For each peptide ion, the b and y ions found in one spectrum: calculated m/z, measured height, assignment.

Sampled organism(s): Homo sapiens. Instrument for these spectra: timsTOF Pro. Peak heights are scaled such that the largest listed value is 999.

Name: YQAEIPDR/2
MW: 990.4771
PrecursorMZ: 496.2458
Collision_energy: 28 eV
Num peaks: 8
363.166 906 b3
387.199 497 y3
492.209 257 b4
500.283 349 y4
629.325 426 y5
700.362 999 y6
702.346 235 b6
828.421 262 y7

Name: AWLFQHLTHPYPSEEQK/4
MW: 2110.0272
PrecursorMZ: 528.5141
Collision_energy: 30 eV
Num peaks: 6
359.174 972 y6++
371.208 357 b3
404.214 589 y3
620.289 865 y5
717.341 999 y6
880.405 518 y7

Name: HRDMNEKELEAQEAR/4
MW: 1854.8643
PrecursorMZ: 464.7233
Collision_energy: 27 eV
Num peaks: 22
246.156 584 y2
294.167 430 b2
327.642 453 b5++
375.199 584 y3
392.164 307 b6++
409.194 476 b3
456.211 999 b7++
503.257 899 y4
520.733 461 b8++
537.283 907 y9++
540.235 423 b4
574.294 738 y5
577.275 538 b9++
641.796 577 b10++
654.278 592 b5
677.314 915 b11++
703.337 538 y6
783.320 692 b6
816.421 853 y7
911.415 161 b7
945.464 69 y8
1153.542 169 b9

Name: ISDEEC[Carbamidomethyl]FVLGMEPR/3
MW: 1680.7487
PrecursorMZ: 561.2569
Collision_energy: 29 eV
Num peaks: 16
272.172 422 y2
316.150 154 b3
401.214 165 y3
401.218 76 y7++
445.193 39 b4
474.752 17 y8++
532.255 222 y4
574.235 166 b5
589.276 902 y5
702.360 999 y6
734.266 373 b6
801.429 109 y7
881.335 236 b7
948.497 114 y8
980.403 41 b8
1237.570 66 y10